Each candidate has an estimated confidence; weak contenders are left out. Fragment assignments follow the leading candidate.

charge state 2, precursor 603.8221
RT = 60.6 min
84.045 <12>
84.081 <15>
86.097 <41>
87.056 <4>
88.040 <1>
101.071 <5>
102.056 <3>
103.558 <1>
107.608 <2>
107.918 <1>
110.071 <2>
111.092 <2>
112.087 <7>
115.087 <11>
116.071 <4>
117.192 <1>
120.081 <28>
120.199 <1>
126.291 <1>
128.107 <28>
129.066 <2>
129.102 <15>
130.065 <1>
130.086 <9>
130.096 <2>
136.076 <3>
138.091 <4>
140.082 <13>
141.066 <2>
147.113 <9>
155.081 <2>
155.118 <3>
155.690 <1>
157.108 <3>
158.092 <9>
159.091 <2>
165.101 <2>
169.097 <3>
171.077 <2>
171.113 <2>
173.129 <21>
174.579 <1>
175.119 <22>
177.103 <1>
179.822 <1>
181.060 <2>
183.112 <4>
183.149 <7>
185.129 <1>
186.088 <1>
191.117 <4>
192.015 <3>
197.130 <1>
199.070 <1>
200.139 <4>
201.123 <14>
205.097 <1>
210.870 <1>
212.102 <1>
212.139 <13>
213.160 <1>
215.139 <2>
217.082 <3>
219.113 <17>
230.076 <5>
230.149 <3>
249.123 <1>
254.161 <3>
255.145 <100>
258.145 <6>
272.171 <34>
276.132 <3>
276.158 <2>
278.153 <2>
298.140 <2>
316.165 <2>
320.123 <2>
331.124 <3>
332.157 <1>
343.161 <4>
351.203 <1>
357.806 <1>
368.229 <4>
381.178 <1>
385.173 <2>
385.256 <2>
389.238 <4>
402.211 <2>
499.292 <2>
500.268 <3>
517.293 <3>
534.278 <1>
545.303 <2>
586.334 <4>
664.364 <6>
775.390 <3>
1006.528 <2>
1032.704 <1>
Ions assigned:
ion	m/z
y1	147.113
y2	276.158
y3	389.238
y4	517.293
y5	664.364
y8	1006.528
b2	201.123
y1-H2O	129.102
y1-NH3	130.086
y2-H2O	258.145
y4-H2O	499.292
y4-NH3	500.268
b2-H2O	183.112
b3-H2O	298.140
a2	173.129
int TDN	331.124
int DNI	343.161
Imm-E-H2O	84.045
Imm-K-NH3	84.081
Imm-L/I	86.097
Imm-N	87.056
Imm-D	88.040
Imm-Q	101.071
Imm-E	102.056
Imm-F	120.081
Leading candidate: VTDNIFQIEK (confident, 99%)
Modified residues: none; Monoisotopic mass: 1205.6292 Da; Precursor mass error: +0.4 ppm; Matched intensity: 36%; Bonds covered: 6 of 9; Protein match: DUF2584 domain-containing protein (BG04_1854, A0A0B6ARR6); Protein's organism: Priestia megaterium; Measured neutral mass: 1205.630 Da; Stretches of unproven order: V1-T2, D3-I5

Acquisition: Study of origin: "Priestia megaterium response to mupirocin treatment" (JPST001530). This one is from Priestia megaterium NBRC 15308 = ATCC 14581. Conditions of this sample: strain: NBRC 15308 (ATCC 14581). The protein sample was treated with trypsin for digestion. Instrument of acquisition: Q Exactive.